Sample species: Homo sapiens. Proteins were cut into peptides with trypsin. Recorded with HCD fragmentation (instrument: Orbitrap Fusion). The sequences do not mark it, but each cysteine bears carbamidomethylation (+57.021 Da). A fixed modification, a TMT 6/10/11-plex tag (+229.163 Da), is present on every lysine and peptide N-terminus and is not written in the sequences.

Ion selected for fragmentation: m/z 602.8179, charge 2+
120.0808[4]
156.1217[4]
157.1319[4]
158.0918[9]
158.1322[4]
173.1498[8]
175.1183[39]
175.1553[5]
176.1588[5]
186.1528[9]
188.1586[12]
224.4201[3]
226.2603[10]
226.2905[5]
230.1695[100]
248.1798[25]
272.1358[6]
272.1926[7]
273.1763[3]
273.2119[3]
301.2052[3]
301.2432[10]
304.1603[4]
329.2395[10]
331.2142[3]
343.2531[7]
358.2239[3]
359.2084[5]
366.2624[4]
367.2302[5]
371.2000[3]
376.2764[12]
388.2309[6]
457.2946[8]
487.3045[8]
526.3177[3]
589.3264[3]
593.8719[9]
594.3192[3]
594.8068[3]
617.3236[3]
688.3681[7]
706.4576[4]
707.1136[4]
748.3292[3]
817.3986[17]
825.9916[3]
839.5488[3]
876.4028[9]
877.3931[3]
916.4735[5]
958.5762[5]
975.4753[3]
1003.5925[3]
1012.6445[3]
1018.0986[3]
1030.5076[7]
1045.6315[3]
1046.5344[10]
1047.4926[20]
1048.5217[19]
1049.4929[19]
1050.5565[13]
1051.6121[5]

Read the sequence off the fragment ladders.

The precursor's neutral mass is 1203.621 Da, given m/z 602.8179 and charge 2+.

Reading from the C-terminal end, the y series starts at water plus a proton (19.018):
y1 175.1183: +156.1005 = R
y3 388.2309: +213.1126 = possibly G + R, or N + V
y? 748.3292: +360.0983 = a gap that this step does not resolve
y? 876.4028: +128.0736 = Q
The last y ion falls 328.23 short of MH+, which corresponds to V with the terminal +229.16

b series | from N-terminus | start H+ (1.007):
b1 329.2395: +328.2322 = V with the terminal +229.16
b2 457.2946: +128.0551 = Q
b3 617.3236: +160.0290 = C(+57.02)
b4 688.3681: +71.0445 = A
b5 817.3986: +129.0305 = E
b6 916.4735: +99.0749 = V
b7 1030.5076: +114.0341 = N
Subtracting water and the last b ion from MH+: 156.11 = R

It matches VQCAEVNR, which is 1203.623 Da by calculation.

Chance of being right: 0.99
Peak assignments:
| m/z | ion |
|---|---|
| 158.0918 | y1-NH3+ |
| 175.1183 | y1+ |
| 230.1695 | tag ion |
| 272.1358 | y2-NH3+ |
| 301.2432 | a1+ |
| 329.2395 | b1+ |
| 371.2000 | y3-NH3+ |
| 388.2309 | y3+ |
| 457.2946 | b2+ |
| 589.3264 | a3+ |
| 617.3236 | b3+ |
| 688.3681 | b4+ |
| 748.3292 | y6+ |
| 817.3986 | b5+ |
| 876.4028 | y7+ |
| 916.4735 | b6+ |
| 1030.5076 | b7+ |